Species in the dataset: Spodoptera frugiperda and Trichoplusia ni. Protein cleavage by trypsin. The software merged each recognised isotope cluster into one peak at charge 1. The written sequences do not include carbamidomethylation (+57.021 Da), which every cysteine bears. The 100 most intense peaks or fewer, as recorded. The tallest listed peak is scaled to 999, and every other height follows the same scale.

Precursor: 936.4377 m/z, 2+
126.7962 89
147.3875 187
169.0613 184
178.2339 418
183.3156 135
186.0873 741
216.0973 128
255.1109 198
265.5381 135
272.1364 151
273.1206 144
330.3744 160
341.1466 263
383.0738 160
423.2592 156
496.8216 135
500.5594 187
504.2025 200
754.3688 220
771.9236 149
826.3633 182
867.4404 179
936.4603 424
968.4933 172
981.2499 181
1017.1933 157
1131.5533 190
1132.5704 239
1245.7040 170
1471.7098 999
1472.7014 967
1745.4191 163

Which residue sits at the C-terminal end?
Lysine (K).

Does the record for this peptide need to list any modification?
No, there is none to report.

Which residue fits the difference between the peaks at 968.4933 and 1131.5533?
Difference 163.0600, in line with tyrosine (Y) (residue mass 163.0633).

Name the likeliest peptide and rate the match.
GQSQPDQYTLDSEYIK (very strong, 99%)

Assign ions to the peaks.
1471.7098: y12 | 1472.7014: y12 13C | 186.0873: b2 | 341.1466: internal-QPD | 754.3688: y6 | 255.1109: b3-H2O | 1131.5533: y9 | 169.0613: b2-NH3 | 867.4404: y7 | 968.4933: y8 | 423.2592: y3 | 273.1206: b3 | 216.0973: internal-QS